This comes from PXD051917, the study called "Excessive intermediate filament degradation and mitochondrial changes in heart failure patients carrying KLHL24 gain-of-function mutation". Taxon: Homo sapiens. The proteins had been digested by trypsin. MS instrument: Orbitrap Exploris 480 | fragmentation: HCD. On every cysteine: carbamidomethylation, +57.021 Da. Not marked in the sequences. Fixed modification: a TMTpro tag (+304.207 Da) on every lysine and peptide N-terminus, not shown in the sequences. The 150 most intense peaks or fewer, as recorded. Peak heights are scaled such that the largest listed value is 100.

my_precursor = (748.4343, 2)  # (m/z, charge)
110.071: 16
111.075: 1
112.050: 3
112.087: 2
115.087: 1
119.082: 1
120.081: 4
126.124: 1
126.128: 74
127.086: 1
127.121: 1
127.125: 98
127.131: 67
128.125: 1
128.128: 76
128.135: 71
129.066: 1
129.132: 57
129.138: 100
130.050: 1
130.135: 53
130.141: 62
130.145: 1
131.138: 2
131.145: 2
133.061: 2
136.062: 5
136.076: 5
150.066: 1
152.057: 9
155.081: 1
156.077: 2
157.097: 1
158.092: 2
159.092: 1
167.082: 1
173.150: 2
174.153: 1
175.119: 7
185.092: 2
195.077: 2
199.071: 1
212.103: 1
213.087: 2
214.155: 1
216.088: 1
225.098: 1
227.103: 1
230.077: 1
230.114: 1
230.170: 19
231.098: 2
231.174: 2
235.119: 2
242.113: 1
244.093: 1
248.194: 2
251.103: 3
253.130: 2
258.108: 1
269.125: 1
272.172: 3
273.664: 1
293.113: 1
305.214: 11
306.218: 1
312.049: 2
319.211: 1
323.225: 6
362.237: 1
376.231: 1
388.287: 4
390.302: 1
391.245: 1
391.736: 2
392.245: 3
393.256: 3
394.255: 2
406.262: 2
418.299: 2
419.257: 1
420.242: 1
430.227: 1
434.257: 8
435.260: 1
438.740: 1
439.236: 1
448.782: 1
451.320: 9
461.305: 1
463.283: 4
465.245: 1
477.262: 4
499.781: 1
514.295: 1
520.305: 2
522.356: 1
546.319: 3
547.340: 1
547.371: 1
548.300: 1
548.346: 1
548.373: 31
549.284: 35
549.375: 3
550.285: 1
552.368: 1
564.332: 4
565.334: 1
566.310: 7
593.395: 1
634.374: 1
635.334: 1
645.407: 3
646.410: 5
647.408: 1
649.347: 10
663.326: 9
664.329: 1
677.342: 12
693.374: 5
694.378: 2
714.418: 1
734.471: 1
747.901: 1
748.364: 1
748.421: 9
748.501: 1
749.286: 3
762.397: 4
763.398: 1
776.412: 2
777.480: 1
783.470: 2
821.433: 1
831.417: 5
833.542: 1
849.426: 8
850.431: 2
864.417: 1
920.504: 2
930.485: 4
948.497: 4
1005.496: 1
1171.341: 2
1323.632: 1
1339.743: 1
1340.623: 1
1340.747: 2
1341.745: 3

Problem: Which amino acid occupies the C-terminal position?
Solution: Residue: lysine (K).

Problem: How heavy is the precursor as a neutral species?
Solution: (m/z − 1.00728) × 2 = 1494.854 Da.

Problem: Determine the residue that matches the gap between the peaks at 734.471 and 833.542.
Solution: Gap: 99.071 | Match: valine (V) | Residue mass: 99.068

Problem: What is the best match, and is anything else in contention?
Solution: GDADVSVPK 99%

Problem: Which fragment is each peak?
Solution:
126.124  reporter ion
126.128  reporter ion
127.121  reporter ion
127.125  reporter ion
127.131  reporter ion
128.125  reporter ion
128.128  reporter ion
128.135  reporter ion
129.132  reporter ion
129.138  reporter ion
130.135  reporter ion
130.141  reporter ion
130.145  reporter ion
131.138  reporter ion
131.145  reporter ion
305.214  cleaved tag
306.218  cleaved tag 13C
362.237  b1
451.320  y1
477.262  b2
520.305  a3
548.300  b3
548.373  y2
549.375  y2 13C
635.334  a4
663.326  b4
664.329  b4 13C
734.471  y4
762.397  b5
763.398  b5 13C
821.433  a6
831.417  b6-H2O
833.542  y5
849.426  b6
850.431  b6 13C
920.504  a7
930.485  b7-H2O
948.497  b7

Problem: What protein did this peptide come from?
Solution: Neuroblast differentiation-associated protein AHNAK (AHNAK, Q09666), residues 1871 to 1879.

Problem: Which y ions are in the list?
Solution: y1, y2, y4 and y5.

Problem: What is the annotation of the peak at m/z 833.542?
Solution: m/z 833.542 is identified as y5, representing the last 5 residues (VSVPK), charge 1+.

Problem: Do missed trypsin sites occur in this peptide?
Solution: Zero.